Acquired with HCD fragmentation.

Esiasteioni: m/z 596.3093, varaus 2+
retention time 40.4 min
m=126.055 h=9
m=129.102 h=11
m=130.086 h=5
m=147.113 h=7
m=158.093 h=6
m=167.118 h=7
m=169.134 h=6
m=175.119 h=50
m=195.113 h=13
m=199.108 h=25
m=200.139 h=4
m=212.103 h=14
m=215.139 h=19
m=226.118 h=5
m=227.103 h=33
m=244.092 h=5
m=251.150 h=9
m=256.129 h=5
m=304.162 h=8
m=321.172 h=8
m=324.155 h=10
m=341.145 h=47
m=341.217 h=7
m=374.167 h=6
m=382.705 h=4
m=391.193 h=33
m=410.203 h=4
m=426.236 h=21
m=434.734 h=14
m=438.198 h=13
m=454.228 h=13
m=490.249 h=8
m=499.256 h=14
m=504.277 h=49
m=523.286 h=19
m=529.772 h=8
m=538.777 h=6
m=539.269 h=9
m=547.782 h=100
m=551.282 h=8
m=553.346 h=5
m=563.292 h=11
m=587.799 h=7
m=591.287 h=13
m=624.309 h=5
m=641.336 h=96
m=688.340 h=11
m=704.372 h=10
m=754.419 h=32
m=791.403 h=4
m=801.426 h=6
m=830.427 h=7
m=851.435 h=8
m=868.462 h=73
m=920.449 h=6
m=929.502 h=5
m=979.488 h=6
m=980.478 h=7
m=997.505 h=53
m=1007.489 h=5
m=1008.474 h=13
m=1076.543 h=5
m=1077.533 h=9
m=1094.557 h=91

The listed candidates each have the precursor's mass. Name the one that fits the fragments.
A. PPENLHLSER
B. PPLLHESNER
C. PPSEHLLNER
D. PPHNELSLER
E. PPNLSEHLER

A, peptide PPENLHLSER.

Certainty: secure, 99%
Matched peaks:
158.093: y1-NH3
167.118: a2
175.119: y1
195.113: b2
199.108: internal PE-CO
227.103: internal PE
244.092: internal EN
251.150: internal LH
304.162: y2
321.172: y5^2
324.155: b3
341.145: internal PEN
374.167: y3-NH3
391.193: y3
410.203: a4
434.734: y7^2
438.198: b4
454.228: internal PENL
490.249: y8-H2O^2
499.256: y8^2
504.277: y4
523.286: a5
538.777: y9-H2O^2
539.269: y9-NH3^2
547.782: y9^2
551.282: b5
587.799: parent-NH3^2
591.287: internal PENLH
624.309: y5-NH3
641.336: y5
688.340: b6
704.372: internal PENLHL
754.419: y6
801.426: b7
851.435: y7-NH3
868.462: y7
979.488: y8-H2O
980.478: y8-NH3
997.505: y8
1076.543: y9-H2O
1077.533: y9-NH3
1094.557: y9